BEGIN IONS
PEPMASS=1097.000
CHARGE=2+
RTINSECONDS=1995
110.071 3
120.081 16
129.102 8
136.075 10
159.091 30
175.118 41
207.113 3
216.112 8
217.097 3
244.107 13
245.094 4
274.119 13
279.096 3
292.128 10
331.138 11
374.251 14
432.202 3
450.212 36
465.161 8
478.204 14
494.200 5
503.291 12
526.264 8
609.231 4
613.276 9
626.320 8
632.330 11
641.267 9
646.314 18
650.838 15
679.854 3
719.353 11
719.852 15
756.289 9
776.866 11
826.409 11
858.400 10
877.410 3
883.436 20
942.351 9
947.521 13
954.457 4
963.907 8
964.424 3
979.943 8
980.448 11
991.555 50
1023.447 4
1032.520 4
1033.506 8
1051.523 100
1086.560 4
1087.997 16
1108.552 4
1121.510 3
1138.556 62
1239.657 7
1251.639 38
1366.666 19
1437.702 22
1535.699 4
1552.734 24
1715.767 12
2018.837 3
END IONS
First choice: FSGWYDADLSPAGHEEAKRG, probability 0.99
Mods: none; Formula: C97H137N27O32; Theoretical neutral mass: 2191.9923 Da; Intensity explained: 74%; Bond coverage: 13 of 19; Protein's organism: Homo sapiens; Precursor neutral mass: 2191.985 Da; Stretches of unproven order: H14-G20
Peak assignments: imm(H) 110.07; imm(F) 120.08; imm(Y) 136.08; imm(W) 159.09; a2+ 207.11; internal-GW-CO 216.11; b2-H2O+ 217.10; internal-GW 244.11; b3-H2O+ 274.12; internal-YD 279.10; b3+ 292.13; internal-SGW 331.14; a4+ 450.21; internal-YDAD 465.16; b4+ 478.20; internal-SGWY 494.20; y10++ 526.26; a5+ 613.28; y12++ 626.32; b5+ 641.27; y14++ 719.35; y14++ iso1 719.85; b6+ 756.29; y15++ 776.87; y7+ 826.41; y16++ 858.40; y8+ 883.44; b8+ 942.35; y9+ 954.46; y18++ 979.94; y18++ iso1 980.45; y19++ 1023.45; y10-H2O+ 1033.51; y10+ 1051.52; precursor-H2O++ 1088.00; y11-NH3+ 1121.51; y11+ 1138.56; y12+ 1251.64; y13+ 1366.67; y14+ 1437.70; y15-NH3+ 1535.70; y15+ 1552.73; y16+ 1715.77

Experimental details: Sampled organism(s): Homo sapiens. Conditions of this sample: run type: fraction series; strain: HCCLM3; material: cells; health: hepatocellular carcinoma; method: Q Exactive, data-dependent LC-MS/MS. Frag. method: HCD.